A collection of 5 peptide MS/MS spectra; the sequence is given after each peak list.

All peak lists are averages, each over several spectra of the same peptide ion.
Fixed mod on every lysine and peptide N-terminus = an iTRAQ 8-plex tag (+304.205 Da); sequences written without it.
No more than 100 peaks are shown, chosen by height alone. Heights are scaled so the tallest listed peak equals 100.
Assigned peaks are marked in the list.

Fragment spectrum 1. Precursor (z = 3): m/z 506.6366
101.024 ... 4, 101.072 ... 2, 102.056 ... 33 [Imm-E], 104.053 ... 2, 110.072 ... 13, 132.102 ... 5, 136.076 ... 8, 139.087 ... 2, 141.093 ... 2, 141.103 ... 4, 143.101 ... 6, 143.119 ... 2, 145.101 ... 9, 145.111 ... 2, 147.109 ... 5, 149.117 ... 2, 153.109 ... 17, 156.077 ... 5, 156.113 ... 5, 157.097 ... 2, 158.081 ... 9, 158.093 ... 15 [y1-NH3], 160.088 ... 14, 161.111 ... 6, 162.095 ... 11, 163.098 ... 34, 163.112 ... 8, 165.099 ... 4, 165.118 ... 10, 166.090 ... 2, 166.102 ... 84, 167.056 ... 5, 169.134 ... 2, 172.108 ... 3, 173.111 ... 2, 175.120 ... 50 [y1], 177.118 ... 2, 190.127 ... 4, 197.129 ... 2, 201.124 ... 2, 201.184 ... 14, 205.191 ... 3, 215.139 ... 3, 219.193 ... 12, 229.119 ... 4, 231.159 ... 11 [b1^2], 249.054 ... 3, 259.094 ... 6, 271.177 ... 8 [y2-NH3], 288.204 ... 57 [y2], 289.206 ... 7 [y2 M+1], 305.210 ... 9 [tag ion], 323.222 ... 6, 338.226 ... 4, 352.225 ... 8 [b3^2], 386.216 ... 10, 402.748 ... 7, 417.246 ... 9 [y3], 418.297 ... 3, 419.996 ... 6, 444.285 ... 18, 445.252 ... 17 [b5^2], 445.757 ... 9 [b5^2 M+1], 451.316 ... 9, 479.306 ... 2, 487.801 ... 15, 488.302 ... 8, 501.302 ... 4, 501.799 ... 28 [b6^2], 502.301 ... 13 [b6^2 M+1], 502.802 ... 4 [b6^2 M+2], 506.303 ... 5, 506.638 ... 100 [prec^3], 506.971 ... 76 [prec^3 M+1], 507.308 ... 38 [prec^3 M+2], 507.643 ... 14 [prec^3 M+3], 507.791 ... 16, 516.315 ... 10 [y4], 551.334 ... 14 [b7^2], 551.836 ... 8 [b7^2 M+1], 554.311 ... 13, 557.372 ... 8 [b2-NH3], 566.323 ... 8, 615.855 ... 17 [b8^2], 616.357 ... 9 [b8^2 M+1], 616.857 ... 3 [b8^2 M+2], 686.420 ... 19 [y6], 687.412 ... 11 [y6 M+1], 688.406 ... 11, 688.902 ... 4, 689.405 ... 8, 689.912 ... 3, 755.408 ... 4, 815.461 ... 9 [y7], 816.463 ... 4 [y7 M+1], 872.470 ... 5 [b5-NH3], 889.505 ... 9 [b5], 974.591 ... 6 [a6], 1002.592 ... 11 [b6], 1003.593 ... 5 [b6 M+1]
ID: RLEEGLVELR
Certainty: almost certain
Intensity explained: 56%
Residues whose order the peaks leave open: L2-E3

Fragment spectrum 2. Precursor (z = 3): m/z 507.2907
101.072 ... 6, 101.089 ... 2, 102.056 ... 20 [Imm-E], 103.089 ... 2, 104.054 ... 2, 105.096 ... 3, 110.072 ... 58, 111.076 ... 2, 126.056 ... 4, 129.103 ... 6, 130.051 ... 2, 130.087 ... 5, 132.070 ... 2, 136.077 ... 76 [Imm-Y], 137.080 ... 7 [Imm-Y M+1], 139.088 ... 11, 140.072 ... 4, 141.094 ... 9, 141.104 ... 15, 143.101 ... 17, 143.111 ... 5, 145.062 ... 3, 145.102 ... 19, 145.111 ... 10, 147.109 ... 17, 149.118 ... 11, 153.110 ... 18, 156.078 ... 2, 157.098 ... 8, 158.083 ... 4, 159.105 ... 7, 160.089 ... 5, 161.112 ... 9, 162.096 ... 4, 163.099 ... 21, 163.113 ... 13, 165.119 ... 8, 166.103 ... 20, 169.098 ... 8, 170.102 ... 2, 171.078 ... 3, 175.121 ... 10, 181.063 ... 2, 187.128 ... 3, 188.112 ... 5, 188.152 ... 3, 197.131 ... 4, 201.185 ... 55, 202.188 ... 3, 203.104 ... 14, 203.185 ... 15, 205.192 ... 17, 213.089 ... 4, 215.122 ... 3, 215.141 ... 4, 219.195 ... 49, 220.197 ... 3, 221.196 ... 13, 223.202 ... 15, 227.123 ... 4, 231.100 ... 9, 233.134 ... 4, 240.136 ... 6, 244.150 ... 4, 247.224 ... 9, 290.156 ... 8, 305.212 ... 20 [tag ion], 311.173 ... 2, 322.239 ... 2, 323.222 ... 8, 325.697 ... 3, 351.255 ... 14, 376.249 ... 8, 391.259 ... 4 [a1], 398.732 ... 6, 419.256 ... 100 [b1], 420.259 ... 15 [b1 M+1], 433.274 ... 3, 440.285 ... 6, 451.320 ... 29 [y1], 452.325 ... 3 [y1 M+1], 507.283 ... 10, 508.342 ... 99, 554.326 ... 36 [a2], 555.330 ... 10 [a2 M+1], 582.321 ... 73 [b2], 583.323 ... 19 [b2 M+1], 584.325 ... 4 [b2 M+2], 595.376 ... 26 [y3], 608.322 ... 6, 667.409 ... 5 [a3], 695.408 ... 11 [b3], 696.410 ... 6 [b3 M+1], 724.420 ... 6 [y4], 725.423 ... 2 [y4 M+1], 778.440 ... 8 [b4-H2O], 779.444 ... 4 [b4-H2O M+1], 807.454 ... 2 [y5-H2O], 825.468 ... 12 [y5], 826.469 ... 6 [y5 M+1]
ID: NYITESGK
Certainty: almost certain
Intensity explained: 39%
Residues whose order the peaks leave open: S6-G7

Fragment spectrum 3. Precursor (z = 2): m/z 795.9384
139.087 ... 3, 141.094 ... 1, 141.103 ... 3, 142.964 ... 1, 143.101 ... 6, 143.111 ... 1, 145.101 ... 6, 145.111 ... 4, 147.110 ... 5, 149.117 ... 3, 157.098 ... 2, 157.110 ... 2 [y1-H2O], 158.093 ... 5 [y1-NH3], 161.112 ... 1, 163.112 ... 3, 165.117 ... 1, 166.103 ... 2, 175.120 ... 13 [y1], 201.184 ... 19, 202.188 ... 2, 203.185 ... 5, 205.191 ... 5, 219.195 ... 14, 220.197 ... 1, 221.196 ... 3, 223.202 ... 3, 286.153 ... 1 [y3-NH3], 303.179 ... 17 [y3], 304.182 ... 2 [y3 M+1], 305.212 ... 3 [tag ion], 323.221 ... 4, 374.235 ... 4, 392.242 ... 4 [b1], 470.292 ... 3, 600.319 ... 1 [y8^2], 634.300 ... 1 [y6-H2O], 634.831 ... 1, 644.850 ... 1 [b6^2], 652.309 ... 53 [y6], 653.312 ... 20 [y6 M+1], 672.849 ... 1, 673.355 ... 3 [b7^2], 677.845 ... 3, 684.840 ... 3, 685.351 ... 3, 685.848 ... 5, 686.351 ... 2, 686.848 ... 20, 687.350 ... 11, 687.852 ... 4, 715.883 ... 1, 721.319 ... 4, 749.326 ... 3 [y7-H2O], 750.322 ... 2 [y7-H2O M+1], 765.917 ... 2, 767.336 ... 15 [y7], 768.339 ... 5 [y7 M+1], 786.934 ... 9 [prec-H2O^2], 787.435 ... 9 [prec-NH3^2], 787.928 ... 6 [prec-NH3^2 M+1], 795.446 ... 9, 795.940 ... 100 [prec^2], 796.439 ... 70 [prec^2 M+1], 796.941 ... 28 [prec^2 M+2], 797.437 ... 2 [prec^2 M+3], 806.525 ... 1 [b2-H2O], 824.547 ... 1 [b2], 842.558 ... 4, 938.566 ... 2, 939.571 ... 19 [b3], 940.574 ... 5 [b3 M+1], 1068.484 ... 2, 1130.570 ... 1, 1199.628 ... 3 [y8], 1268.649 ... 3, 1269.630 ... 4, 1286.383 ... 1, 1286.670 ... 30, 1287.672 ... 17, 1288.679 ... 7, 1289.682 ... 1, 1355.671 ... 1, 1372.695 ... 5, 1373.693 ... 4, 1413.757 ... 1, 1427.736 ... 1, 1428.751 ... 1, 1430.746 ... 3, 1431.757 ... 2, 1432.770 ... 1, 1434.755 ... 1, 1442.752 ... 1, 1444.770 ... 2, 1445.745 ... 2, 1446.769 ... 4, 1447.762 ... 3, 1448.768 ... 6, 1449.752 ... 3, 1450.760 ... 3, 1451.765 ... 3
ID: SKN(+0.98)GYEGAR
Certainty: almost certain
Intensity explained: 58%
Residues whose order the peaks leave open: G4-E6

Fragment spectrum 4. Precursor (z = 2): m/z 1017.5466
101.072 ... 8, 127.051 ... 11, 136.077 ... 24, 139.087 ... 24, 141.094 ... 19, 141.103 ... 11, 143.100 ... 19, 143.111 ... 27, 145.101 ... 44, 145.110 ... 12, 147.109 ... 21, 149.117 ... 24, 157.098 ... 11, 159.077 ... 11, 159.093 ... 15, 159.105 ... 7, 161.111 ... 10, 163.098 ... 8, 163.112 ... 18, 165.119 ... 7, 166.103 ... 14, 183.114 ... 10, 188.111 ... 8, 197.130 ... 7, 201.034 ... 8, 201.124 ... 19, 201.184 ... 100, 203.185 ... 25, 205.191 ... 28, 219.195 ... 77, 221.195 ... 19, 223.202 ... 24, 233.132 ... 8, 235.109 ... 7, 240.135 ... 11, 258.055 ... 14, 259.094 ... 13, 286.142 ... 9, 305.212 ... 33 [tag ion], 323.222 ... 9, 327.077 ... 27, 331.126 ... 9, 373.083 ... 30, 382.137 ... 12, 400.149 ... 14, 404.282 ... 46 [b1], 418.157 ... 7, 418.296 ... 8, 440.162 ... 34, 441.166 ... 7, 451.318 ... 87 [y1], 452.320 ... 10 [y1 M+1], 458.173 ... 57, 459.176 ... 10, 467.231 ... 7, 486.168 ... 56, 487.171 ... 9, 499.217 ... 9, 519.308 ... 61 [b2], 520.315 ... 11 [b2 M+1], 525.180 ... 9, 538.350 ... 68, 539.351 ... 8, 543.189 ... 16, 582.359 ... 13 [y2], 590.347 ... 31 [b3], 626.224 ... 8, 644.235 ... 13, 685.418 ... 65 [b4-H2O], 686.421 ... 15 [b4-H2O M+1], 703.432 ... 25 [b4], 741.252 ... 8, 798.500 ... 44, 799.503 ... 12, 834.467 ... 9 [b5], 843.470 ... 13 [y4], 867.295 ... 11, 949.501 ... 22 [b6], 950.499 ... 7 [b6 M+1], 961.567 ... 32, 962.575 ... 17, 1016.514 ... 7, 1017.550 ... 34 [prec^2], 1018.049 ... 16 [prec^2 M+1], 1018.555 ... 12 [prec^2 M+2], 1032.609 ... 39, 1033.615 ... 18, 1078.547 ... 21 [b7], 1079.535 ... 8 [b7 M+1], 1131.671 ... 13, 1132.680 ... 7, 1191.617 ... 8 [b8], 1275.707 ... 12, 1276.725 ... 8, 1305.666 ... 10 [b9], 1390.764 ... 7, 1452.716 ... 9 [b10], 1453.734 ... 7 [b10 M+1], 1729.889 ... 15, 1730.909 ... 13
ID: VDALMDEINFMK
Certainty: almost certain
Intensity explained: 29%
Residues whose order the peaks leave open: none

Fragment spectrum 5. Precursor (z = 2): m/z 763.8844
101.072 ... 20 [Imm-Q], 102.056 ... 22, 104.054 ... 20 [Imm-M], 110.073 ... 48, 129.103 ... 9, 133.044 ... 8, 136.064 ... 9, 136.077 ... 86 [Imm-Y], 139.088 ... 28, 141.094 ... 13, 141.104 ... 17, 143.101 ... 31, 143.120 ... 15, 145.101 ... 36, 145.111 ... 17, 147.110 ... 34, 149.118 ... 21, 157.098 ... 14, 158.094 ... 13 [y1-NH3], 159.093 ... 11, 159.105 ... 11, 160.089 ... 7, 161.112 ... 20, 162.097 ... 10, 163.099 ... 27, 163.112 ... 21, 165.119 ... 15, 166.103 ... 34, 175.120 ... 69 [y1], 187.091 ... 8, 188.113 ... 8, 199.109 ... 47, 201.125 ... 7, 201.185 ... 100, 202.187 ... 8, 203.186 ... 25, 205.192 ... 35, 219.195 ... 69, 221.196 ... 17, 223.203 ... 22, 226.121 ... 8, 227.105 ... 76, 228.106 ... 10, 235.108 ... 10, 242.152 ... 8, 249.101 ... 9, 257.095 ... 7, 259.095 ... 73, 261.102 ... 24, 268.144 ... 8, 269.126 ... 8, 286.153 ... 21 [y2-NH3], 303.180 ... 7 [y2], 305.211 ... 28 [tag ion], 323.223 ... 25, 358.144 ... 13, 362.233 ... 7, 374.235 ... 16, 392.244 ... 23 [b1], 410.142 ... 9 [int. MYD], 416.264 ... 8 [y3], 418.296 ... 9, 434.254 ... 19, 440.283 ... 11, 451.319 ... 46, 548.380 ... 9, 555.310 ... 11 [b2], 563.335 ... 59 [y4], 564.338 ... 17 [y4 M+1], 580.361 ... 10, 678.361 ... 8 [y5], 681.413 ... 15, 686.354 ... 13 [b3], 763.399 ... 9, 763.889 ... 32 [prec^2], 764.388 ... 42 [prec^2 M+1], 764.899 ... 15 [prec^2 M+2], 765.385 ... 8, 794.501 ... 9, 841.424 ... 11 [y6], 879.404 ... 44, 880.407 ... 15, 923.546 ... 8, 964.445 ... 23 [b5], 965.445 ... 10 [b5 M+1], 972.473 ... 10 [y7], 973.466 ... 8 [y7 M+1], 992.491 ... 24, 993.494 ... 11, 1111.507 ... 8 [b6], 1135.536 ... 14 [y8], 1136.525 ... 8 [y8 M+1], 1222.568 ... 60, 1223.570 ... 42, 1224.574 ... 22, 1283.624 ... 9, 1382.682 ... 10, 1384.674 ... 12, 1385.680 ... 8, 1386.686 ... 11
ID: SYMYDFIQR
Certainty: almost certain
Intensity explained: 28%
Residues whose order the peaks leave open: none

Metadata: Source species: Escherichia coli. Fragment ions were generated by HCD.